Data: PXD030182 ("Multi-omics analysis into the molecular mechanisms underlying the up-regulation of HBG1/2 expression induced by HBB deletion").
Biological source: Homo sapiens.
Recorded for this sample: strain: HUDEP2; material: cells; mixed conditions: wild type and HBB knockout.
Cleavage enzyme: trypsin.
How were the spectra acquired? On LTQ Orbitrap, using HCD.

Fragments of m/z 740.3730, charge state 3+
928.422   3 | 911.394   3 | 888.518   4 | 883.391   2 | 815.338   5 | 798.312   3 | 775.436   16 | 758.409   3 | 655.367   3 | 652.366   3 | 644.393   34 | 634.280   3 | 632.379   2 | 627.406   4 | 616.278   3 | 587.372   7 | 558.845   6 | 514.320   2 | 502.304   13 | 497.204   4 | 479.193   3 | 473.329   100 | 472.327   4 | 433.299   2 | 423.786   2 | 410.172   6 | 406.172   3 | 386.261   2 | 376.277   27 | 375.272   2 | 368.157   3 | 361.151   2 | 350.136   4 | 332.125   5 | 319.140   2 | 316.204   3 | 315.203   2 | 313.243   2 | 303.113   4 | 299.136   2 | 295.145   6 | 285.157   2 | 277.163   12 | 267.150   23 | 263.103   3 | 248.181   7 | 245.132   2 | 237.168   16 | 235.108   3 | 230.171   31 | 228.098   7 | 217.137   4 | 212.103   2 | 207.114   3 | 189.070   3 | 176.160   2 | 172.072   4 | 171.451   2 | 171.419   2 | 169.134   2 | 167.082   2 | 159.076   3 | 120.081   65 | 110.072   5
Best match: FFDSFGNLSSASAIMGNPK(+229.16)
Est. probability: 99%
PTMs: a TMT 6/10/11-plex tag on K19; Elemental formula: C97[13C]4H152N23[15N]O30S; Precursor mass error: +1.8 ppm; Share of listed intensity explained: 78%; Residues the ladder does not order: F5-N7, S9-A13
Fragment assignments: 376.277 y1; 473.329 y2; 237.168 y2²⁺; 587.372 y3; 644.393 y4; 775.436 y5; 888.518 y6; 295.145 b2; 410.172 b3; 497.204 b4; 815.338 b7; 928.422 b8; 758.409 y5-NH3; 479.193 b4-H2O; 798.312 b7-NH3; 911.394 b8-NH3; 267.150 a2; 159.076 internal-SA; 172.072 internal-GN; 189.070 internal-MG; 207.114 internal-SF-CO; 212.103 internal-NP; 217.137 internal-IM-CO; 235.108 internal-SF; 245.132 internal-IM; 263.103 internal-FD; 285.157 internal-GNL; 303.113 internal-MGN; 319.140 internal-FGN; 332.125 internal-FDS-H2O; 350.136 internal-FDS; 406.172 internal-SFGN; 120.081 imm F; 230.171 whole tag